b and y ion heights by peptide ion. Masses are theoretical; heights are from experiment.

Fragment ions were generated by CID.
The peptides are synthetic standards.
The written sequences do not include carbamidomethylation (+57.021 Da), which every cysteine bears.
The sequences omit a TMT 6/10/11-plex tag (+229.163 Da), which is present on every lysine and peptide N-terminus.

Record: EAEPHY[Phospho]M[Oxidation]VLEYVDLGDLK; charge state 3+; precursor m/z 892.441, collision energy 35
359.213:2 (b(1));
376.276:20 (y(1));
430.250:3 (b(2));
445.263:1 (y(6)++);
489.360:26 (y(2));
518.721:5 (b(6)++);
559.292:11 (b(3));
576.329:1 (y(8)++);
592.238:11 (b(7)++);
604.387:16 (y(3));
640.850:3 (y(9)++);
641.772:13 (b(8)++);
656.345:2 (b(4));
661.408:49 (y(4));
697.392:2 (y(10)++);
698.315:23 (b(9)++);
762.836:64 (b(10)++);
774.492:25 (y(5));
793.404:5 (b(5));
820.444:2 (y(12)++);
844.367:70 (b(11)++);
941.959:2 (y(13)++);
951.415:100 (b(13)++);
988.588:16 (y(7));
1007.957:35 (b(14)++);
1010.489:3 (y(14)++);
1036.434:24 (b(6));
1059.015:13 (y(15)++);
1093.981:36 (b(16)++);
1123.536:4 (y(16)++);
1150.523:28 (b(17)++);
1151.651:23 (y(8));
1159.055:3 (y(17)++);
1183.469:3 (b(7));
1280.694:6 (y(9));
1282.538:3 (b(8));
1393.778:3 (y(10));
1395.622:3 (b(9));
1524.664:2 (b(10))

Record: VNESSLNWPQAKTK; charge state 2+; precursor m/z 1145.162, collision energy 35
329.239:2 (b(1));
376.276:6 (y(1));
443.282:6 (b(2));
477.323:7 (y(2));
572.324:16 (b(3));
658.908:4 (y(7)++);
659.356:14 (b(4));
715.930:4 (y(8)++);
746.388:21 (b(5));
772.472:3 (y(9)++);
815.988:3 (y(10)++);
834.581:20 (y(3));
859.472:29 (b(6));
905.618:21 (y(4));
907.004:13 (b(12)++);
924.025:4 (y(12)++);
957.528:11 (b(13)++);
973.515:91 (b(7));
981.046:9 (y(13)++);
1033.677:5 (y(5));
1130.730:100 (y(6));
1159.594:41 (b(8));
1256.647:2 (b(9));
1316.809:43 (y(7));
1384.706:7 (b(10));
1430.852:26 (y(8));
1455.743:7 (b(11));
1543.936:9 (y(9));
1630.968:8 (y(10));
1718.000:11 (y(11));
1813.001:6 (b(12));
1847.043:3 (y(12));
1914.049:4 (b(13));
1961.086:6 (y(13))

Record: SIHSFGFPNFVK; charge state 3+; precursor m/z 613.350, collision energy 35
284.176:4 (b(3)++);
317.202:2 (b(1));
327.692:10 (b(4)++);
368.731:2 (y(4)++);
376.276:53 (y(1));
401.226:10 (b(5)++);
417.258:73 (y(5)++);
430.286:100 (b(2));
475.344:50 (y(2));
490.792:15 (y(6)++);
503.271:89 (b(7)++);
519.303:4 (y(7)++);
551.798:9 (b(8)++);
567.345:18 (b(3));
592.837:27 (y(8)++);
622.413:35 (y(3));
636.353:5 (y(9)++);
654.377:9 (b(4));
682.353:49 (b(10)++);
704.882:6 (y(10)++);
731.888:24 (b(11)++);
736.456:31 (y(4));
761.424:3 (y(11)++);
801.446:6 (b(5));
833.508:93 (y(5));
858.467:11 (b(6));
980.577:2 (y(6));
1005.536:64 (b(7));
1037.598:6 (y(7))